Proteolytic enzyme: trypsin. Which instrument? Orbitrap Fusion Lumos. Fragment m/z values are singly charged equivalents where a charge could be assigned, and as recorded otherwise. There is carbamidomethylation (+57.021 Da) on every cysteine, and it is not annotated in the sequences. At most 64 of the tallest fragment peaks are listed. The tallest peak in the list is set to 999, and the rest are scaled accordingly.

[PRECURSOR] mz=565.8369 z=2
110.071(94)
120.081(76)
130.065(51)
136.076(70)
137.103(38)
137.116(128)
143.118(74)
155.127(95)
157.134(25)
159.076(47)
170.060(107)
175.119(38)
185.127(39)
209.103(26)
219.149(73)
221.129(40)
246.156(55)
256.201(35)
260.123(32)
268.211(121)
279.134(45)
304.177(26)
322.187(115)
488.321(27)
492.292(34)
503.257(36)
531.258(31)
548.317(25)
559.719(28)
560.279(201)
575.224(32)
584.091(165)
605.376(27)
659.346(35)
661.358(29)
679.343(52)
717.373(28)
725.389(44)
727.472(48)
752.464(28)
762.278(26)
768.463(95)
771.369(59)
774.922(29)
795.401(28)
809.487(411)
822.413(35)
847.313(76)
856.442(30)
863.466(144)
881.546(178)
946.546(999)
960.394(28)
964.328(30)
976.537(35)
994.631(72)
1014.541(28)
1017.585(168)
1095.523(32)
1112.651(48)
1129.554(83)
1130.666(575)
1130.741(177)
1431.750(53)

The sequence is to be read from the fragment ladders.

Precursor (2+) at m/z 565.8369: neutral mass 1129.659 Da.

y series, reading in from the C-terminus, initial value water plus a proton (19.018):
y1 155.127: +136.109 = K(+8.01)
y2 268.211: +113.084 = L/I
y 752.464: +484.253 = a gap, not read here
y 809.487: +57.023 = G
y 946.546: +137.059 = H
y 1017.585: +71.039 = A
From the final y ion to the full peptide (MH+): 113.08 = L/I

b series, N-terminal end first, starting from the mass of a proton (1.007):
b2 185.127: +184.120 = a gap (could be A + L/I, in either order)
b3 322.187: +137.060 = H
b5 492.292: +170.105 = a gap (could be A + V, or G + L/I, in either order)
b6 605.376: +113.084 = L/I
b8 863.466: +258.090 = perhaps E + E
b9 976.537: +113.071 = L/I
Between the last b ion and the whole peptide (MH+ - H2O): 136.12 = K(+8.01)

From b 492.292, y 752.464 and the neutral mass: 113.08 = L/I

From these steps alone: LAHGLL(258.090 Da)LK(+8.01). L stands for leucine or isoleucine, which have the same mass.

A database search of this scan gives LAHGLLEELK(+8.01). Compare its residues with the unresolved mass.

EE accounts for the 258.090 gap (calc. 258.085).
Calculated mass 1129.659 Da; observed 1129.659 Da.

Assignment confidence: 99%
Peaks accounted for:
ion	m/z
imm H	110.07
y(1)-H2O	137.12
y(1)	155.13
a(2)	157.13
b(2)	185.13
int(AH)	209.10
y(2)	268.21
b(3)-H2O	304.18
b(3)	322.19
b(5)	492.29
b(6)	605.38
y(6)	752.46
y(7)	809.49
b(8)	863.47
y(8)	946.55
b(9)	976.54
y(9)	1017.59
parent	1130.67